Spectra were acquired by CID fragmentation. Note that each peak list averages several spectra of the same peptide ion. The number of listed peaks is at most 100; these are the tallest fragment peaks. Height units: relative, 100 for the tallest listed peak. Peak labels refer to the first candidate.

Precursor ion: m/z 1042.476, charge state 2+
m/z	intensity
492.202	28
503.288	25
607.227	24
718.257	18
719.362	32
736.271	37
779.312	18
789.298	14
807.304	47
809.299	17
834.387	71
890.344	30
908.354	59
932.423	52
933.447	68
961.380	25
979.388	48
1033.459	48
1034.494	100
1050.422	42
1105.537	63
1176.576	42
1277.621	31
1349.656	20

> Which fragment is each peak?
y4 at 503.288, y6 +SE at 719.362, y7 +D at 834.387, y8 +V at 933.447, y9 +T at 1034.494, y10 +A at 1105.537, y11 +A at 1176.576, y12 +T at 1277.621, y18^2+ at 932.423, b5 at 492.202, b6 +D at 607.227, b7 +E at 736.271, b8 +A at 807.304, b9 +T at 908.354, b10 +A at 979.388, b11 +A at 1050.422, b7-H2O at 718.257, b8-H2O at 789.298, b9-H2O at 890.344, b10-H2O at 961.380, a8 at 779.312, p-H2O^2+ at 1033.459

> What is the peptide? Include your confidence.
GYVGDDEATAATVDSEGWLK
Est. probability: 99%